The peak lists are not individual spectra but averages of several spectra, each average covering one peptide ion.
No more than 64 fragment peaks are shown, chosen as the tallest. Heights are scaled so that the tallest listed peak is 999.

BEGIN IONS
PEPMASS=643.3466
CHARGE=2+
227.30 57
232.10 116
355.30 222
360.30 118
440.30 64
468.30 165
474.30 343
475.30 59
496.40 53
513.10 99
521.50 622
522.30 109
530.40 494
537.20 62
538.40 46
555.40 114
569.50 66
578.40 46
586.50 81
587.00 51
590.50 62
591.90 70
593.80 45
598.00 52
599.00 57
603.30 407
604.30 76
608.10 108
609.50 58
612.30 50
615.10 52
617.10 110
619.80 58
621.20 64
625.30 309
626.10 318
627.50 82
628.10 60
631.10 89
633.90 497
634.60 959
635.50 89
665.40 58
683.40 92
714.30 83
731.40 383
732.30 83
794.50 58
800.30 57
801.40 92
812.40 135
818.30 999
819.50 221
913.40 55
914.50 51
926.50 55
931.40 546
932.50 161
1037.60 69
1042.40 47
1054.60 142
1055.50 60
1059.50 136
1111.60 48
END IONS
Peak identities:
- b2, 227.30
- y2, 232.10
- b3, 355.30
- y3, 360.30
- a4, 440.30
- b4, 468.30
- y4, 474.30
- y4 13C, 475.30
- y9²⁺, 530.40
- b5, 555.40
- y10²⁺, 587.00
- y5, 603.30
- y5 13C, 604.30
- precursor-H2O²⁺, 634.60
- b6-H2O, 665.40
- b6, 683.40
- y6-NH3, 714.30
- y6, 731.40
- y6 13C, 732.30
- b7-H2O, 794.50
- y7-H2O, 800.30
- y7-NH3, 801.40
- b7, 812.40
- y7, 818.30
- y8-H2O, 913.40
- b8, 926.50
- y8, 931.40
- y8 13C, 932.50
- b9-NH3, 1037.60
- b9, 1054.60
- b9 13C, 1055.50
- y9, 1059.50
- b10, 1111.60
Top hit: LLQLSQENQGR
Probability: 0.99
Modifications: none
Chemical formula: C53H92N18O19
Calculated monoisotopic mass: 1284.6786 Da
Species: Schizosaccharomyces pombe
Order taken from the database: none

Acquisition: Taxonomy: Schizosaccharomyces pombe. Fragmentation was done with CID. Fragment masses are of low resolution, good to about 0.5 m/z.